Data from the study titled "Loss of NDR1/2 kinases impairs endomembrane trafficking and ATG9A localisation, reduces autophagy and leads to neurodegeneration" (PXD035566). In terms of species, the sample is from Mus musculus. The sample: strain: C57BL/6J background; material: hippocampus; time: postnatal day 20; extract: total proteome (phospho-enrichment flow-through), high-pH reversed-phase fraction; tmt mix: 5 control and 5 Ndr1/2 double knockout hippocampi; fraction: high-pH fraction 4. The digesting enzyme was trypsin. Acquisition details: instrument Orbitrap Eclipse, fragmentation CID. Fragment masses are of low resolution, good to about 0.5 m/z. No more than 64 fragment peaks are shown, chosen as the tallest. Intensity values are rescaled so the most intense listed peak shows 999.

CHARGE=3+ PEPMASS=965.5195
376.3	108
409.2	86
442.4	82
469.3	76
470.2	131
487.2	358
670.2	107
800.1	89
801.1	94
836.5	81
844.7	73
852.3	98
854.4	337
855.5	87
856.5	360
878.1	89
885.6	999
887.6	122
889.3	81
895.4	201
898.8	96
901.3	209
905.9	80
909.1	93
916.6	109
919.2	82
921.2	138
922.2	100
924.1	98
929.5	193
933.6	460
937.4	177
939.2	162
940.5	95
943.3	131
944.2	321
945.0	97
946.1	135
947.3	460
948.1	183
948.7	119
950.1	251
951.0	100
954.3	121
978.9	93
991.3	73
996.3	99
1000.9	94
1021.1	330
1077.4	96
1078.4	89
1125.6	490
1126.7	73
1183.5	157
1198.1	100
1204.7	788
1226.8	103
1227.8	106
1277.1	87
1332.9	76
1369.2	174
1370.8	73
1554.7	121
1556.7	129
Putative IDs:
- (+229.16)-LVALLDTLDRW(+15.99)IDETPPVDQPSR - 35%
Neutral mass: 2893.537 Da
Peak assignments:
mz,ion
442.4,b2
469.3,y4-H2O
470.2,y4-NH3
487.2,y4
670.2,b10++
836.5,b6-H2O
854.4,b6
855.5,b6 13C
856.5,y14++
885.6,b13++
895.4,y8
950.1,b14++
991.3,b15-H2O++
996.3,y9
1000.9,b15++
1021.1,y17++
1125.6,y10
1126.7,y10 13C
1183.5,b9
1204.7,b19++
1277.1,y22++